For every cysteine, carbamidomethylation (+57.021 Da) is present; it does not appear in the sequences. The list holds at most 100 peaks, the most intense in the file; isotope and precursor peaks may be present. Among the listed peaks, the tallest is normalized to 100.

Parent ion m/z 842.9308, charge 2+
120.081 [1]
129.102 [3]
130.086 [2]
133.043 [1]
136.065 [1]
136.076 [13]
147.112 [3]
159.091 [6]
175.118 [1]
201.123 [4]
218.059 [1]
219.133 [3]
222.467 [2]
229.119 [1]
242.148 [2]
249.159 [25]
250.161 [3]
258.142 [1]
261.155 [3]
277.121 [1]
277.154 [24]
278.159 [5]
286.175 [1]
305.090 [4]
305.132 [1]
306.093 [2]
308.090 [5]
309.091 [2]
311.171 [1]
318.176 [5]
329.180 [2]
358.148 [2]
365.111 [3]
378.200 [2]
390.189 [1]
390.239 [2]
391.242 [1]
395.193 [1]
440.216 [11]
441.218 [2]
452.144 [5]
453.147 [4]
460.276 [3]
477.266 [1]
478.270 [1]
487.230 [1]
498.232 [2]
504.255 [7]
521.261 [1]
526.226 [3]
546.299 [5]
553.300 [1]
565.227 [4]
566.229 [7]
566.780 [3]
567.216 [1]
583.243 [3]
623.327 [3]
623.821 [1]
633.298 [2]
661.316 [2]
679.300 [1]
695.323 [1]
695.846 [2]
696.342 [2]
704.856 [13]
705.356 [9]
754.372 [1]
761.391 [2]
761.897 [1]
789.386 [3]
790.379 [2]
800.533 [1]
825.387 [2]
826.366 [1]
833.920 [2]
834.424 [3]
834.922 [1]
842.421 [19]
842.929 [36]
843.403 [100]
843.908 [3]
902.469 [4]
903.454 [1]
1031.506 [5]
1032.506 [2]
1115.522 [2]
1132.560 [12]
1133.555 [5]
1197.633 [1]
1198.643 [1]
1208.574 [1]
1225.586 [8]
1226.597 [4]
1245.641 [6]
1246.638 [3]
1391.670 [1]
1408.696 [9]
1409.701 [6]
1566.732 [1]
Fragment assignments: y1-18 at 129.102; y1-17 at 130.086; immonium Y at 136.076; y1 at 147.112; int LQ at 242.148; a2 at 249.159; a2 M+1 at 250.161; y2-18 at 258.142; b2 at 277.154; b2 M+1 at 278.159; int YLT at 378.200; int IYL at 390.239; int IYL M+1 at 391.242; y6^2 at 395.193; b3 at 440.216; b3 M+1 at 441.218; y4 at 546.299; b4 at 553.300; y9^2 at 566.780; y10^2 at 623.327; y5 at 661.316; y11-18^2 at 695.846; b11-18^2 at 696.342; y11^2 at 704.856; y11^2 M+1 at 705.356; y12^2 at 761.391; y12^2 M+1 at 761.897; y6 at 789.386; p-18^2 at 833.920; p-17^2 at 834.424; p-17^2 M+1 at 834.922; p^2 at 842.929; y7 at 902.469; y8 at 1031.506; y8 M+1 at 1032.506; y9-17 at 1115.522; y9 at 1132.560; y9 M+1 at 1133.555; y10 at 1245.641; y10 M+1 at 1246.638; b11-18 at 1391.670; y11 at 1408.696; y11 M+1 at 1409.701
Best candidate: YIYLTELQDRNEK
How sure: secure, 99%
PTMs: none
Elemental formula: C75H117N19O25
Monoisotopic mass: 1683.8468 Da
Precursor error: +0.1 ppm
Explained intensity: 50%
Cleavages seen: 10 of 12
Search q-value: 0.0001
Protein: Malic enzyme (PSYICH_LOCUS2611, A0A9P0CCI7)
Protein's organism: Psylliodes chrysocephalus
Residues the ladder does not order: R10-E12

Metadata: Taxon: Psylliodes chrysocephalus. enzyme=trypsin. Spectra from Q Exactive, fragmentation method HCD.